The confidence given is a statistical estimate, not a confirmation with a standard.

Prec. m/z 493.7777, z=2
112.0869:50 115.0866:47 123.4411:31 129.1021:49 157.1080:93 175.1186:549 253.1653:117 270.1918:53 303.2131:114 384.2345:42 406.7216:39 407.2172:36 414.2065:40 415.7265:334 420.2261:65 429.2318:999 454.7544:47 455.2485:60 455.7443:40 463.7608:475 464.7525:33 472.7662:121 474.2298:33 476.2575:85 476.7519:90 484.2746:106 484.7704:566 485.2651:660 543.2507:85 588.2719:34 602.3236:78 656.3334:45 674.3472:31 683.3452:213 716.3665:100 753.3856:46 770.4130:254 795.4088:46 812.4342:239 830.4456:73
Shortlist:
1) RQEELRR (60%)
2) something else (40%)
Neutral mass: 985.541 Da
Annotated peaks: 485.2651: prec-NH3++ | 484.7704: prec-H2O++ | 175.1186: y1+ | 415.7265: y6++ | 812.4342: b6+ | 157.1080: y1-H2O+ | 543.2507: b4+ | 830.4456: y6+ | 270.1918: int(LR) | 112.0869: immonium R-NH3 | 795.4088: b6-NH3+ | 656.3334: b5+ | 414.2065: b3+ | 406.7216: b6++ | 407.2172: y6-NH3++

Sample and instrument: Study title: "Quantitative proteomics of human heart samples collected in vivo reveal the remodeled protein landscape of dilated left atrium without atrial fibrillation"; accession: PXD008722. Organism(s): Homo sapiens. Digest: trypsin. These are HCD spectra acquired on Q Exactive.